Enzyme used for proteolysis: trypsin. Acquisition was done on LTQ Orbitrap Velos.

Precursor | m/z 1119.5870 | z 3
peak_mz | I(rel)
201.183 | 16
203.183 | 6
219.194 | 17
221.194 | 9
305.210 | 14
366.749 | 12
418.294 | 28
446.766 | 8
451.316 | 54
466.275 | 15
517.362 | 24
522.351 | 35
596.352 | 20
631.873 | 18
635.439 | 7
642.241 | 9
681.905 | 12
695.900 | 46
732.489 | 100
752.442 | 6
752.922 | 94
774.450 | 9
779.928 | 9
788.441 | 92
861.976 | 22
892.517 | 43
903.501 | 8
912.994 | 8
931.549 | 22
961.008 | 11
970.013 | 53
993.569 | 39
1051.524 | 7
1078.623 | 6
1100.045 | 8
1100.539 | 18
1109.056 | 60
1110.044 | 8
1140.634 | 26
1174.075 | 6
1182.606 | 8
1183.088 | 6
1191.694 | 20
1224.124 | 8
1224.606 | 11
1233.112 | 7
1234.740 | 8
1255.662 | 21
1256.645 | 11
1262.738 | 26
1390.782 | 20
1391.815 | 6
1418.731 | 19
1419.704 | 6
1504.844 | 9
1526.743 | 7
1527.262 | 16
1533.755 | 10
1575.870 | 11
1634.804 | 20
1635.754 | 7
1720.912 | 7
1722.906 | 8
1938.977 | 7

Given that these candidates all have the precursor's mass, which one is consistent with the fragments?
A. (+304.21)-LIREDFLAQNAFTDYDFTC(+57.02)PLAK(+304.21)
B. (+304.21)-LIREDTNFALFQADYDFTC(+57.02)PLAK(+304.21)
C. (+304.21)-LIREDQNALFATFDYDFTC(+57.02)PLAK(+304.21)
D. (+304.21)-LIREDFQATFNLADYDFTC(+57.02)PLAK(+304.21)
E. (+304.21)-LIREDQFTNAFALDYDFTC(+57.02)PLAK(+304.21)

(+304.21)-LIREDFLAQNAFTDYDFTC(+57.02)PLAK(+304.21), candidate A. Compare the matched b and y ions: 32 for A, 19 for B, 23 for C, 20 for D and 19 for E.

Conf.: 0.99
Explained peaks:
- y(1), 451.32
- y(2), 522.35
- y(3), 635.44
- y(4), 732.49
- y(4)++, 366.75
- y(5), 892.52
- y(5)++, 446.77
- y(6), 993.57
- y(7), 1140.63
- y(8), 1255.66
- y(9), 1418.73
- y(10), 1533.76
- y(11), 1634.80
- b(1), 418.29
- b(5), 931.55
- b(5)++, 466.28
- b(6), 1078.62
- b(7), 1191.69
- b(7)++, 596.35
- b(8), 1262.74
- b(8)++, 631.87
- b(9), 1390.78
- b(9)++, 695.90
- b(10), 1504.84
- b(10)++, 752.92
- b(11), 1575.87
- b(11)++, 788.44
- b(12)++, 861.98
- b(14)++, 970.01
- b(16)++, 1109.06
- b(17)++, 1182.61
- b(18)++, 1233.11
- b(11)-NH3++, 779.93
- b(13)-H2O++, 903.50
- b(14)-H2O++, 961.01
- b(16)-H2O++, 1100.05
- b(16)-NH3++, 1100.54
- b(17)-NH3++, 1174.08
- b(18)-H2O++, 1224.12
- b(18)-NH3++, 1224.61
- a(8), 1234.74
- cleaved tag, 305.21